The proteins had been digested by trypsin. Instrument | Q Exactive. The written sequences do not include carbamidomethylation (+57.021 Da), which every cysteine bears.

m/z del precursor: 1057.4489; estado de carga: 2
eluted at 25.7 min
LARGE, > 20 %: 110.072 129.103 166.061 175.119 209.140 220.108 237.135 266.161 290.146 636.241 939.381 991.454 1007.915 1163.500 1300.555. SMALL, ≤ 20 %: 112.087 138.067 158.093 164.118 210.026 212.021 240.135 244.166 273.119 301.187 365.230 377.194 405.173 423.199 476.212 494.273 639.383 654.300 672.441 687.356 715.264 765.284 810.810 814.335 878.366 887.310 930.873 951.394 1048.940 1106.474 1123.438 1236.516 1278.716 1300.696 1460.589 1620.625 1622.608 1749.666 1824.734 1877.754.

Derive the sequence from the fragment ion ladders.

Precursor m/z 1057.4489 at 2+ works out to 2112.883 Da neutral mass.

y series, C-terminal end first, starting from the mass of water plus a proton (19.018):
y1 175.119: +156.101 = R
y2 290.146: +115.027 = D
y3 405.173: +115.027 = D
y4 476.212: +71.039 = A
y5 636.241: +160.029 = C(+57.02)
y6 765.284: +129.043 = E
y7 878.366: +113.082 = L/I
y8 991.454: +113.088 = L/I
y9 1106.474: +115.020 = D
y10 1163.500: +57.026 = G
y11 1300.555: +137.055 = H
y12 1460.589: +160.034 = C(+57.02)
y13 1620.625: +160.036 = C(+57.02)
y14 1749.666: +129.041 = E
y15 1877.754: +128.088 = K
Step from the last y ion to MH+: 236.14 = a gap (could be H + V, in either order)

b ladder (N-terminus first), start = proton (1.007):
b2 237.135: +236.128 = a gap (could be H + V, in either order)
b3 365.230: +128.095 = K
b4 494.273: +129.043 = E
b5 654.300: +160.027 = C(+57.02)
b6 814.335: +160.035 = C(+57.02)
b7 951.394: +137.059 = H
b9 1123.438: +172.044 = a gap (could be D + G, in either order)
b10 1236.516: +113.078 = L/I
b 1824.734: +588.218 = a gap, left open
Taking water and the last b ion from MH+ leaves 271.15 = a gap (could be D + R, in either order)

Reading, N- to C-terminus: [gap 236.128]KECCHGDLLECADDR (unresolved stretches are given as masses). L = Leu or Ile.

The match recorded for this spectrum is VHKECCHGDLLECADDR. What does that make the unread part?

The gap of 236.128 is VH, calculated 236.127.
Calculated mass 2112.878 Da; observed 2112.883 Da.

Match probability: 99%
Annotated peaks:
* 175.119 = y1
* 290.146 = y2
* 405.173 = y3
* 476.212 = y4
* 636.241 = y5
* 765.284 = y6
* 878.366 = y7
* 991.454 = y8
* 1106.474 = y9
* 1163.500 = y10
* 1300.555 = y11
* 1460.589 = y12
* 1620.625 = y13
* 810.810 = y13^2
* 1749.666 = y14
* 1877.754 = y15
* 939.381 = y15^2
* 1007.915 = y16^2
* 237.135 = b2
* 365.230 = b3
* 494.273 = b4
* 654.300 = b5
* 814.335 = b6
* 951.394 = b7
* 1123.438 = b9
* 1236.516 = b10
* 1824.734 = b15
* 158.093 = y1-NH3
* 273.119 = y2-NH3
* 930.873 = y15-NH3^2
* 209.140 = a2
* 1048.940 = parent-NH3^2
* 266.161 = int(HK)
* 423.199 = int(HGDL)
* 110.072 = imm H
* 112.087 = imm R-NH3